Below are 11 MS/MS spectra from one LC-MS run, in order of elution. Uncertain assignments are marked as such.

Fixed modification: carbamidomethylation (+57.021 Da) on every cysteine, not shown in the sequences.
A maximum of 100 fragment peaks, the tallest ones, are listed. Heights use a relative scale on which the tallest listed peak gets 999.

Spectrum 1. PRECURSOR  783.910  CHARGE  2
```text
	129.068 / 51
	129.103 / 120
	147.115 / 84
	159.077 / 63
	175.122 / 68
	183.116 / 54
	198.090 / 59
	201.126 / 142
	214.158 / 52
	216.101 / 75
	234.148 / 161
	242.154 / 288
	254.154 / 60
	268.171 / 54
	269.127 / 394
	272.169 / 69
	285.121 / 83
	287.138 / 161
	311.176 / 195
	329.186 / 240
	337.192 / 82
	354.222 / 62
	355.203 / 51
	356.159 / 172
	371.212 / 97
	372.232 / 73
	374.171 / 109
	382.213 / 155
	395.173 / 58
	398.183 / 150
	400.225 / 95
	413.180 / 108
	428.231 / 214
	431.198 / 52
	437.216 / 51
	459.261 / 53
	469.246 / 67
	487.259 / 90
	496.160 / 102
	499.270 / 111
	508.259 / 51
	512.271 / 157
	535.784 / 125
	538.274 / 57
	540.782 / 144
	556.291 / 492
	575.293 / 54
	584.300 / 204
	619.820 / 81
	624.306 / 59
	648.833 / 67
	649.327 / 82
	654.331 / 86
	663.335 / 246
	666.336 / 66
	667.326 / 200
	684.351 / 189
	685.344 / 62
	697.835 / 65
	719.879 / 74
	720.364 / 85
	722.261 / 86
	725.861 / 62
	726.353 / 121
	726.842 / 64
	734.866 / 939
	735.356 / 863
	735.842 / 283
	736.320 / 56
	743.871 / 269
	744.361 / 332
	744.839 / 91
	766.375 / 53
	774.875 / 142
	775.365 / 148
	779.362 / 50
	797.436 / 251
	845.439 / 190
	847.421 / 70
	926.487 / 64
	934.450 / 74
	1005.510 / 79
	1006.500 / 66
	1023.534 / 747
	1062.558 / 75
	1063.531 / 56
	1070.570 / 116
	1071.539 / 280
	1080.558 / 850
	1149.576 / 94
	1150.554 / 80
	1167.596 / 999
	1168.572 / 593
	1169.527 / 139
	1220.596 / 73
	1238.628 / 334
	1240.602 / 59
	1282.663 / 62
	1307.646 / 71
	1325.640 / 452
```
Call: GAISASGPELQGAGHSK
Match confidence: 0.99
Alternative assignments: none
Fragment assignments: 129.07 b2, 129.10 y1-H2O, 147.12 y1, 159.08 internal SA, 183.12 internal IS-H2O, 198.09 internal ASG-H2O, 201.13 internal IS, 214.16 a3, 216.10 internal ASG, 234.15 y2, 242.15 b3, 311.18 b4-H2O, 329.19 b4, 371.21 y3, 372.23 a5, 382.21 b5-H2O, 400.23 b5, 428.23 y4, 459.26 a6, 469.25 b6-H2O, 487.26 b6, 499.27 y5, 512.27 y10++, 540.78 y11++, 556.29 y6, 575.29 y12-H2O++, 584.30 y12++, 619.82 y13++, 654.33 y14-H2O++, 663.34 y14++, 666.34 y7-H2O, 684.35 y7, 719.88 y15++, 797.44 y8, 926.49 y9, 1006.50 y10-NH3, 1023.53 y10, 1063.53 y11-NH3, 1080.56 y11, 1149.58 y12-H2O, 1150.55 y12-NH3, 1167.60 y12, 1238.63 y13, 1307.65 y14-H2O

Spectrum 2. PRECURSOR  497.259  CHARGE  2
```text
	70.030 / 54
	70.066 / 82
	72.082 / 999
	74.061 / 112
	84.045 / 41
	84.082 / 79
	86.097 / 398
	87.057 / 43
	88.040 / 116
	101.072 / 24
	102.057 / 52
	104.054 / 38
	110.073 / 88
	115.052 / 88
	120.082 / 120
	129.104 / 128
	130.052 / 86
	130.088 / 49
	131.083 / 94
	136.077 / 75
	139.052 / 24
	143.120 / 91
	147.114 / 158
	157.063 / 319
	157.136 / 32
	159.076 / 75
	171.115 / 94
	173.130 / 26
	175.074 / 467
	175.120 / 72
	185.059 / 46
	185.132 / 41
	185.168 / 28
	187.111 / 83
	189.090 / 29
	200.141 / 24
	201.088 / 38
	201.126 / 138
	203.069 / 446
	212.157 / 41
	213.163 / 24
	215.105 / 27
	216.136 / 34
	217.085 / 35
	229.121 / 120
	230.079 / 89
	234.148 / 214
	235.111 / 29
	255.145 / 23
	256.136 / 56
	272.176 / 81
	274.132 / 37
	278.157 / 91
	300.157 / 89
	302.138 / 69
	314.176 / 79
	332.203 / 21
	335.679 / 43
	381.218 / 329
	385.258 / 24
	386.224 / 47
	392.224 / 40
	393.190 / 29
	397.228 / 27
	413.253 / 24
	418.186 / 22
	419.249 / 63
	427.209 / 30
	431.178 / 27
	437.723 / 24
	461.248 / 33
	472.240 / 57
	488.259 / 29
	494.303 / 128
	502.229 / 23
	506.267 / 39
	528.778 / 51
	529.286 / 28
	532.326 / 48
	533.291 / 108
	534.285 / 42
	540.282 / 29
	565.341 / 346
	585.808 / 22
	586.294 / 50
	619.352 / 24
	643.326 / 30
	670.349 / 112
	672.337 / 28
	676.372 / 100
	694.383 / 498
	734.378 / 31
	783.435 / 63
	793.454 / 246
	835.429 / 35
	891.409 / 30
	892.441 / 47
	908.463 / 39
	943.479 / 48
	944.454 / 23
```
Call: TGTDILDMK
Match confidence: 0.90
Alternative assignments: none
Fragment assignments: 74.06 a1, 84.08 K-NH3 immonium, 86.10 L/I immonium, 88.04 D immonium, 104.05 M immonium, 129.10 y1-H2O, 130.09 y1-NH3, 131.08 a2, 147.11 y1, 159.08 b2, 278.16 y2, 437.72 y8-H2O++, 488.26 y4-H2O, 506.27 y4, 619.35 y5, 734.38 y6, 835.43 y7, 892.44 y8

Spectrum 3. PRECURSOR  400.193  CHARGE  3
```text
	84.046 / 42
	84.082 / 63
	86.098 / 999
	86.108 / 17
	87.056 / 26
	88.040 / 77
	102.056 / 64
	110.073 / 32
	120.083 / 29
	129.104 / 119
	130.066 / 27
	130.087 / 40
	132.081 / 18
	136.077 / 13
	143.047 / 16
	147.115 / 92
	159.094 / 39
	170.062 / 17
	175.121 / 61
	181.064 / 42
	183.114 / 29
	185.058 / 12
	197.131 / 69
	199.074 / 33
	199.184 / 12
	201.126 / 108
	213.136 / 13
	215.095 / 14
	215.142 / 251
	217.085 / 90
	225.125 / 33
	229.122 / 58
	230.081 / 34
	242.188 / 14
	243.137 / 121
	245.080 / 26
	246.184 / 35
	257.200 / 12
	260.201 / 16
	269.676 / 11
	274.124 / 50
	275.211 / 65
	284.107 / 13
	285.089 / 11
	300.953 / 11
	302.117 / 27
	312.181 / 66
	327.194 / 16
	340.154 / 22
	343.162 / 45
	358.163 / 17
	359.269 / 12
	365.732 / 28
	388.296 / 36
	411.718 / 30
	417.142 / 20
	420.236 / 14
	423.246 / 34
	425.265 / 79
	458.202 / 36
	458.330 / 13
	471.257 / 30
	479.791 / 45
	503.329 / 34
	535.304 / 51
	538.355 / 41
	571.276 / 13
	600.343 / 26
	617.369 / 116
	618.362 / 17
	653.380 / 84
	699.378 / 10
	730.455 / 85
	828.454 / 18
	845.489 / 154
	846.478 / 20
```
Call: DEDWDIIHR
Match confidence: 0.90
Alternative assignments: none
Fragment assignments: 84.05 E-H2O immonium, 86.10 L/I immonium, 88.04 a1, 102.06 E immonium, 110.07 H immonium, 159.09 W immonium, 175.12 y1, 213.14 y3++, 217.09 a2, 245.08 b2, 269.68 y4++, 312.18 y2, 327.19 y5++, 411.72 y6-NH3++, 417.14 internal DWD, 420.24 y6++, 425.27 y3, 538.36 y4, 653.38 y5

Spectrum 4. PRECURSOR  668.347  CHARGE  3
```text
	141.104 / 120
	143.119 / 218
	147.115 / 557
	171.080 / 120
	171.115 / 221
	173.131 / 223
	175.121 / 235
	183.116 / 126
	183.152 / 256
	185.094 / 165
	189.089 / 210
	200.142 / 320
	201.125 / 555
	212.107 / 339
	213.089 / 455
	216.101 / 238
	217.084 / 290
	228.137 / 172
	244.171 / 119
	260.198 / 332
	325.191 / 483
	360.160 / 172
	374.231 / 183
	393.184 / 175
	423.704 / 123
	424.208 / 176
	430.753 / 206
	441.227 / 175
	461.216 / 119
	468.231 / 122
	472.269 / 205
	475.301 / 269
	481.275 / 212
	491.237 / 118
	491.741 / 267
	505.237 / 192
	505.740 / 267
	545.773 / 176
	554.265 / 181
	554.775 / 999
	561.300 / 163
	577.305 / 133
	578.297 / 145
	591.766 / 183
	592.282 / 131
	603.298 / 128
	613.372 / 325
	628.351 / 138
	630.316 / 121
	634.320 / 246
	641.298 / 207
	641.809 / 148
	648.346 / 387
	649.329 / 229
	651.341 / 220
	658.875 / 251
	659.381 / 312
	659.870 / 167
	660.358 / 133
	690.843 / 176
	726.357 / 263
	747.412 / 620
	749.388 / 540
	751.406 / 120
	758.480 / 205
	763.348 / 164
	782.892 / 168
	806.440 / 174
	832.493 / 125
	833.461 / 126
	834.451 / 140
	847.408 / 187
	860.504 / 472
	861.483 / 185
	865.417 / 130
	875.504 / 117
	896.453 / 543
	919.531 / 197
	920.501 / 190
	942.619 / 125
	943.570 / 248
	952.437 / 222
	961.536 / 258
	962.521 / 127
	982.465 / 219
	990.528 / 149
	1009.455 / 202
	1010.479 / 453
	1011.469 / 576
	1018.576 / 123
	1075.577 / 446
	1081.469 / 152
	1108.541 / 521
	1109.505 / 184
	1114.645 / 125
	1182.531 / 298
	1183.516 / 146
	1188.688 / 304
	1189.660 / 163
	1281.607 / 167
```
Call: NPNLLAVVTESTDAHHER
Match confidence: 0.90
Alternative assignments: none
Fragment assignments: 175.12 y1, 212.11 b2, 441.23 y3, 578.30 y4, 591.77 y10++, 641.30 y11++, 649.33 y5, 690.84 y12++, 726.36 y13++, 782.89 y14++, 847.41 y7-H2O, 865.42 y7, 896.45 y16++, 952.44 y8, 1081.47 y9, 1182.53 y10, 1281.61 y11

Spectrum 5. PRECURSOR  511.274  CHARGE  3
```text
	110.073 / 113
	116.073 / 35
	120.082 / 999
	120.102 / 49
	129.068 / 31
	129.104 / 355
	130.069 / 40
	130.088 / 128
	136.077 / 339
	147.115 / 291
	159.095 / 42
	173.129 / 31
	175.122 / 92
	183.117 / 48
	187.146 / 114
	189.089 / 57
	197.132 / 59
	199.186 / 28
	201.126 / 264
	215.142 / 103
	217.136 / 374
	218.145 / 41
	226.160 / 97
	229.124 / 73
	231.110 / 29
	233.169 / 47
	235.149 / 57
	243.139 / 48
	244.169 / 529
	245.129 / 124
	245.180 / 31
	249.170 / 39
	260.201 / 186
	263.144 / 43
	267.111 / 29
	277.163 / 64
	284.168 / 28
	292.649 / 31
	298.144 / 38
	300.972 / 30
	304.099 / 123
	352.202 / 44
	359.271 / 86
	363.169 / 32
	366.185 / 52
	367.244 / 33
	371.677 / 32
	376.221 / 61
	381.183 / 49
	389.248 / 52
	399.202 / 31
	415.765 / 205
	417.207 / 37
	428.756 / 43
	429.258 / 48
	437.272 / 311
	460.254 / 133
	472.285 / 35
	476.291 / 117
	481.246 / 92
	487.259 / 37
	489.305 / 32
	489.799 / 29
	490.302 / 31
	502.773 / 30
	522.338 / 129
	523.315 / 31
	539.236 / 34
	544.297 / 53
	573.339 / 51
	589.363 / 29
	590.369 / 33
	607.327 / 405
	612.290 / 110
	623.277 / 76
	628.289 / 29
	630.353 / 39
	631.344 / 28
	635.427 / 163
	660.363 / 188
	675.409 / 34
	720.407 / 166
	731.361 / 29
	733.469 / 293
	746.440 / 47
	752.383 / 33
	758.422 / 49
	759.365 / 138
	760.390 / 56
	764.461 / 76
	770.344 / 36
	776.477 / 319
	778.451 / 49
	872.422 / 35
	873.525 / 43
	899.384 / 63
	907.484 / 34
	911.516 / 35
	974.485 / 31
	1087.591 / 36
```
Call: TIHEMFLSTLDPK
Match confidence: 0.99
Alternative assignments: none
Fragment assignments: 110.07 H immonium, 120.08 F immonium, 129.10 y1-H2O, 130.09 y1-NH3, 147.12 y1, 187.15 a2, 197.13 b2-H2O, 215.14 b2, 226.16 y2-H2O, 244.17 y2, 352.20 b3, 472.29 y4, 481.25 b4, 573.34 y5, 612.29 b5, 660.36 y6, 731.36 a6, 759.37 b6

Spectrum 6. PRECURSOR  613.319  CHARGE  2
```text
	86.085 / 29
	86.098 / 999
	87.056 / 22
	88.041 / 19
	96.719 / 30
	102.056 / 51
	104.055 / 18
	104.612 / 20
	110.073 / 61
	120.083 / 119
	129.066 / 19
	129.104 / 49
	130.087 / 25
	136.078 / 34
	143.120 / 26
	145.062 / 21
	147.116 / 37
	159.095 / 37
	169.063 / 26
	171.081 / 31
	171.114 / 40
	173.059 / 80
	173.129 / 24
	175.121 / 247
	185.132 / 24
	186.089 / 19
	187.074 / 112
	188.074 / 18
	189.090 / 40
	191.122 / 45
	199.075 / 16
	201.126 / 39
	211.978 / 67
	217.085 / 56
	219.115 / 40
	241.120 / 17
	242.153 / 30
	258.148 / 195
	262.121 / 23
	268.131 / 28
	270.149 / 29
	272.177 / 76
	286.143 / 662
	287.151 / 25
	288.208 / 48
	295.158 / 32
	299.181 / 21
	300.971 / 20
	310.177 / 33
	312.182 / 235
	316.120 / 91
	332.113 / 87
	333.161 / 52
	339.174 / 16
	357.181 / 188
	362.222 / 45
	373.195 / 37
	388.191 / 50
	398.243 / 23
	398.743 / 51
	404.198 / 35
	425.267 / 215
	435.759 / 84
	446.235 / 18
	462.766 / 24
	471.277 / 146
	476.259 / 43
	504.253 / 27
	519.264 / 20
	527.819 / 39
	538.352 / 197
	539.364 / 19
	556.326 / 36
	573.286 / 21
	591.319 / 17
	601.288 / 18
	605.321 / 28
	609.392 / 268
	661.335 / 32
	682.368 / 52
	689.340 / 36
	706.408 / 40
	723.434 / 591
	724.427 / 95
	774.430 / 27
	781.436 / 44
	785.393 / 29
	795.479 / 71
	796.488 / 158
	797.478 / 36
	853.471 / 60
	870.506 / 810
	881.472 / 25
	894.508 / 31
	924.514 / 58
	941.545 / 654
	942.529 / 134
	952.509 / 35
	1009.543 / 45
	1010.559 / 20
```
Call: TDDLVCLVYK
Match confidence: 0.70
Alternative assignments: none
Fragment assignments: 86.10 L/I immonium, 88.04 D immonium, 129.10 y1-H2O, 130.09 y1-NH3, 136.08 Y immonium, 147.12 y1, 189.09 a2, 199.08 b2-H2O, 217.09 b2, 310.18 y2, 332.11 b3, 682.37 y5, 781.44 y6, 894.51 y7, 1009.54 y8

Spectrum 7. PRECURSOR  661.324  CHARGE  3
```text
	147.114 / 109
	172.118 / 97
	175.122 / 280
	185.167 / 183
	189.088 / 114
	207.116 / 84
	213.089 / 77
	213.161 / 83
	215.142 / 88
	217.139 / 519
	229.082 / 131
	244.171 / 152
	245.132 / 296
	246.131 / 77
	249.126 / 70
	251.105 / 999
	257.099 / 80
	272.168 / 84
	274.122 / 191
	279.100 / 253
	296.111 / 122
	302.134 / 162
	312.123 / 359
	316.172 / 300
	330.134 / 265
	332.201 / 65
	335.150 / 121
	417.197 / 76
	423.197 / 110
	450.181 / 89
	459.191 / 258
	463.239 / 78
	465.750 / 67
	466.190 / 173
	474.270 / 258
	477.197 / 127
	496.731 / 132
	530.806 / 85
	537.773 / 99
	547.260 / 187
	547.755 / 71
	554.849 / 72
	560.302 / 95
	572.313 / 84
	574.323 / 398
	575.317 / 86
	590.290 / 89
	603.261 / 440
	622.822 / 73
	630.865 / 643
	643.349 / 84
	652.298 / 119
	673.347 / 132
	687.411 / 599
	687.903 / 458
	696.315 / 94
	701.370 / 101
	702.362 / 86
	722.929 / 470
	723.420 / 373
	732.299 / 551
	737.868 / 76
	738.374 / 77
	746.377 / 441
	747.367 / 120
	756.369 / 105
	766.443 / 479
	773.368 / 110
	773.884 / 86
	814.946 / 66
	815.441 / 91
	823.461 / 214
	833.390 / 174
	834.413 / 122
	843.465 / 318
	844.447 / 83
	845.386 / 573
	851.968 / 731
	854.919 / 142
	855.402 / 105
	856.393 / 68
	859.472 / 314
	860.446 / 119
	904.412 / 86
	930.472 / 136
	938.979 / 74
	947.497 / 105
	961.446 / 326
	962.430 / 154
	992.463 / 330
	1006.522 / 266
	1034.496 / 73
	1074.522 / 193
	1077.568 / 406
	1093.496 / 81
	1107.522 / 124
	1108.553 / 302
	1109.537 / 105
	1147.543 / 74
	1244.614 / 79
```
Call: ICYAETGLLGAHFVCDR
Match confidence: 0.90
Alternative assignments: none
Fragment assignments: 175.12 y1, 246.13 a2, 274.12 b2, 417.20 y6++, 450.18 y3, 537.77 y9++, 622.82 y11++, 673.35 y12++, 696.32 y5, 737.87 y13++, 738.37 y13++ 13C, 773.37 y14++, 833.39 y6, 854.92 y15++, 904.41 y7, 961.45 y8, 1074.52 y9, 1244.61 y11

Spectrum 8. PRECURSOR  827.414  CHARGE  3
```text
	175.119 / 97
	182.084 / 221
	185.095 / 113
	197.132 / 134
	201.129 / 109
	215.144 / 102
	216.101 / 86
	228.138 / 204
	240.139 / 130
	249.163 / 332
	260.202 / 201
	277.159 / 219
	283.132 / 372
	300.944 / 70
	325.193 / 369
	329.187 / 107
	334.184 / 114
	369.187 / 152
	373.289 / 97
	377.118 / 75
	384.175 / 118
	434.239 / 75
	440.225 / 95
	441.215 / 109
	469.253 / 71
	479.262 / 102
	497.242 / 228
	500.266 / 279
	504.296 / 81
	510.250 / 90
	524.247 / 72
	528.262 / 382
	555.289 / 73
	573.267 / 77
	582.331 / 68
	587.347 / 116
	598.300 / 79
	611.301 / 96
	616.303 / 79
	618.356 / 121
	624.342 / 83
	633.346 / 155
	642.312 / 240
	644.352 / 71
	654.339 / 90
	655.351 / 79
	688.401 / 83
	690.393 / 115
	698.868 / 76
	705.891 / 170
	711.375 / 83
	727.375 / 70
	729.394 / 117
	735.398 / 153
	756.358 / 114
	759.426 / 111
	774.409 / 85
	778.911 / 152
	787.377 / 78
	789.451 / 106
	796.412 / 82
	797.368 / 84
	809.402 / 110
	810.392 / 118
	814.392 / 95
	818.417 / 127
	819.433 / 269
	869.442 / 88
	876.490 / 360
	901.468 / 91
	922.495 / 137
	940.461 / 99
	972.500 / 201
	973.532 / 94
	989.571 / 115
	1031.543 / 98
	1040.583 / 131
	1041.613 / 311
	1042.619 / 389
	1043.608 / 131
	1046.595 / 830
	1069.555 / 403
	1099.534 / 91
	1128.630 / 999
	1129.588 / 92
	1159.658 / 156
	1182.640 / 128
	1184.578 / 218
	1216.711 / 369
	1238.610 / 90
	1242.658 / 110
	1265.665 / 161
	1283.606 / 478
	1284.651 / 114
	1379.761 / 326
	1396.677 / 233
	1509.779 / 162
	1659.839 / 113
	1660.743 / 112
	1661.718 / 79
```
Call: GAVTSEALKDPDVCTDPVQLTTY
Match confidence: 0.90
Alternative assignments: none
Fragment assignments: 182.08 y1, 228.14 b3, 283.13 y2, 329.19 b4, 384.18 y3, 479.26 y4-H2O, 616.30 b7, 711.38 b8-H2O, 729.39 b8, 972.50 b10, 1069.56 b11, 1099.53 b21++, 1184.58 b12, 1265.67 b13-H2O

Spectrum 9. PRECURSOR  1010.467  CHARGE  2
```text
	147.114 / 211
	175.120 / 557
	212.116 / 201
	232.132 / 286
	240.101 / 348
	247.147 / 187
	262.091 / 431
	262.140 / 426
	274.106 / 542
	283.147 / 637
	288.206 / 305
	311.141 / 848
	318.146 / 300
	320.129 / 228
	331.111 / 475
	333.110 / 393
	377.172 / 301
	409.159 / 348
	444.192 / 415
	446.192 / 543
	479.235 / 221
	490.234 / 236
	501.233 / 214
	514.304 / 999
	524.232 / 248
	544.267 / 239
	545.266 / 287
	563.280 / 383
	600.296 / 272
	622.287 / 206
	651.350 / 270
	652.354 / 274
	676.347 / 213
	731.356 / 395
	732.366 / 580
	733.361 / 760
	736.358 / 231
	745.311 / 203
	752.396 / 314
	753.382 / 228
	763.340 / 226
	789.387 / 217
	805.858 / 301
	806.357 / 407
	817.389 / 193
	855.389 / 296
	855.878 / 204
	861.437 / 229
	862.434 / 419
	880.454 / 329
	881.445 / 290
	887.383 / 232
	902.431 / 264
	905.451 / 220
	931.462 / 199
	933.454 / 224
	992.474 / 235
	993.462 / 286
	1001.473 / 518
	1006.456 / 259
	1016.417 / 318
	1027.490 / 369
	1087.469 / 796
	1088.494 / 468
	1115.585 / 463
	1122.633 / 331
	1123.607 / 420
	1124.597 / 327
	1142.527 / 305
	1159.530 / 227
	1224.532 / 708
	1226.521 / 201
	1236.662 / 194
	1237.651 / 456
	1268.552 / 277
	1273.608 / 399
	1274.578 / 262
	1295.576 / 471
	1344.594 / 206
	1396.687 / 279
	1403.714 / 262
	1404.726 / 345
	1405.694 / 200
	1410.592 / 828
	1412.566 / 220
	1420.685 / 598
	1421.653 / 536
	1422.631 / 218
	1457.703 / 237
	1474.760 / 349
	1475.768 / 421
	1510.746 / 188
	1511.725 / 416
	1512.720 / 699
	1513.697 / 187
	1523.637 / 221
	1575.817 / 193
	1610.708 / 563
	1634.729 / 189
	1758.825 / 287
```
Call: YFVSIDAHAEECFFER
Match confidence: 0.99
Alternative assignments: none
Fragment assignments: 175.12 y1, 283.15 a2, 311.14 b2, 479.24 b4-H2O, 805.86 y13++, 806.36 y13++ 13C, 855.39 y14++, 887.38 y6, 933.45 b8, 1016.42 y7, 1087.47 y8, 1224.53 y9, 1295.58 y10, 1410.59 y11, 1422.63 b12, 1610.71 y13

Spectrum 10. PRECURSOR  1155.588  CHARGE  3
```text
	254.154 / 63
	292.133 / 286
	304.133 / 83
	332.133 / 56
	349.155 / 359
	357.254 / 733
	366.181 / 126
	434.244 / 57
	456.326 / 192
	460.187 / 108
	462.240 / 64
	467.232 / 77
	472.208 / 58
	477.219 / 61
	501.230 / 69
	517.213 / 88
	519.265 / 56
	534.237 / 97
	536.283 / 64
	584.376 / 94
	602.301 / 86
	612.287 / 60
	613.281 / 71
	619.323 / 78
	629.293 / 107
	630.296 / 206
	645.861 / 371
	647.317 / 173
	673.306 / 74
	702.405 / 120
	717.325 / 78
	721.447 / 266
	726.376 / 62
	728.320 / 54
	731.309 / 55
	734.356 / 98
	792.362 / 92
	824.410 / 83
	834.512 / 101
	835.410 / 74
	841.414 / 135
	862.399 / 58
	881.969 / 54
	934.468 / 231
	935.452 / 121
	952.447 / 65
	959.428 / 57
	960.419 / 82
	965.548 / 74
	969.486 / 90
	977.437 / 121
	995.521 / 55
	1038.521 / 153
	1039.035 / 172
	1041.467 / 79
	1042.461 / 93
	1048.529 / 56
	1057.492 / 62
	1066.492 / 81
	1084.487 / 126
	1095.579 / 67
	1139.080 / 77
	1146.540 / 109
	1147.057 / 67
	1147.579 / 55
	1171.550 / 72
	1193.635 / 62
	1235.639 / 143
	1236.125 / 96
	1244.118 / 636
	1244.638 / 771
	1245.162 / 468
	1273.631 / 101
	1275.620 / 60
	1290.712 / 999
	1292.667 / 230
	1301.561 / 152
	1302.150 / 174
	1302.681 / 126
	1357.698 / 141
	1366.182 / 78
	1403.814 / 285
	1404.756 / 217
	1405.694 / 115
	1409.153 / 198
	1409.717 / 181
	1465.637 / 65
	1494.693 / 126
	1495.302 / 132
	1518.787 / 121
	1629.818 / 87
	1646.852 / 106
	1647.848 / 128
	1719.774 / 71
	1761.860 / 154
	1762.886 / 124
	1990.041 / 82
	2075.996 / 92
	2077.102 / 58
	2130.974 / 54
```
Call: GQYQGLSQDPNSLSNLDQ(+0.98)DLPNNMIHQVPIK
Match confidence: 0.75
Alternative assignments: GQYQGLSQDPNSLSN(+0.98)LDQDLPNNMIHQVPIK, 0.05
Fragment assignments for the first candidate: 292.13 internal QY, 332.13 b3-NH3, 349.16 b3, 357.25 y3, 456.33 y4, 460.19 b4-NH3, 462.24 internal YQGL, 472.21 internal NLDQ(+0.98), 477.22 b4, 517.21 b5-NH3, 534.24 b5, 584.38 y5, 619.32 a6, 629.29 b6-H2O, 630.30 b6-NH3, 645.86 y11++, 647.32 b6, 702.41 y12++, 717.33 b7-NH3, 721.45 y6, 734.36 b7, 834.51 y7, 862.40 b8, 959.43 b9-H2O, 960.42 b9-NH3, 965.55 y8, 977.44 b9, 995.52 y17++, 1039.04 y18++, 1095.58 y19++, 1139.08 y20++, 1193.64 y10, 1235.64 y22-H2O++, 1236.13 y22-NH3++, 1244.64 y22++, 1290.71 y11, 1302.15 y23++, 1366.18 y24++, 1403.81 y12, 1409.72 y25++, 1518.79 y13, 1629.82 y14-H2O, 1647.85 y14, 1762.89 y15, 1990.04 y17

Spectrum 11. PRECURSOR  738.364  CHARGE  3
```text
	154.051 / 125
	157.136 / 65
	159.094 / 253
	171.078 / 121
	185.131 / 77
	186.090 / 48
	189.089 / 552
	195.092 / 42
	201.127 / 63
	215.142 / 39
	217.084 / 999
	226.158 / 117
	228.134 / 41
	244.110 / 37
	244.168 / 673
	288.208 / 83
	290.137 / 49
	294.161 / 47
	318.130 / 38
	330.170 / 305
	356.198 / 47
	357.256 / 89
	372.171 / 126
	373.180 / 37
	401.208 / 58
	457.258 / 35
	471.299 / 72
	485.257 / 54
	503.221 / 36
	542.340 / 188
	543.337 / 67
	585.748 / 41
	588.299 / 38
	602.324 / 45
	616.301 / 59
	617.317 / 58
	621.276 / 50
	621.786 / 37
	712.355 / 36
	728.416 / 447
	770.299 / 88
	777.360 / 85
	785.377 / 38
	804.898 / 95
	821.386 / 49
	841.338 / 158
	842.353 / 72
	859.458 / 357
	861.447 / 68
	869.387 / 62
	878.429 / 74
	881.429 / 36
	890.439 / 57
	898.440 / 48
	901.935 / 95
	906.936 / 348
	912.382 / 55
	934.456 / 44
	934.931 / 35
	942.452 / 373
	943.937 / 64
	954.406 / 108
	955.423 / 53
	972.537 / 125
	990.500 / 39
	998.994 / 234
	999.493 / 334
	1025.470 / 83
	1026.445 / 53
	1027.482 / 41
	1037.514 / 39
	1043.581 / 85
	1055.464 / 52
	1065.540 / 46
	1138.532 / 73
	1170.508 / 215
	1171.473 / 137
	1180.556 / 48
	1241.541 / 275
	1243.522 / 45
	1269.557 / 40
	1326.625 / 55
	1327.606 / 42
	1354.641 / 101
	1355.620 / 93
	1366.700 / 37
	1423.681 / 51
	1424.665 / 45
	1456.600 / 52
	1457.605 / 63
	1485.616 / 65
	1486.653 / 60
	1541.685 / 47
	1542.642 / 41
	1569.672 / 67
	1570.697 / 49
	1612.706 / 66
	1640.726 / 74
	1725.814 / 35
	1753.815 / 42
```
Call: LTLEDSGTYECRASNDPKR isolated at M+1
Match confidence: 0.30
Alternative assignments: none
Fragment assignments: 215.14 b2, 457.26 b4, 777.36 y13++, 869.39 y15-H2O++, 955.42 b17++, 1640.73 y14

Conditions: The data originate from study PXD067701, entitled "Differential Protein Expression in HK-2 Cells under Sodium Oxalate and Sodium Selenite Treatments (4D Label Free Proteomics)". Sampled organism(s): Homo sapiens. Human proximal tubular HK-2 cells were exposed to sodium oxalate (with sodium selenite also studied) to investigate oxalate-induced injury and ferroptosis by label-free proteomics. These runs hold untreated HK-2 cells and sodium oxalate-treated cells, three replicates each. The sample: strain: HK-2; material: cells; treatment: sodium oxalate. For digestion, trypsin was used. Measured on Q Exactive (HCD).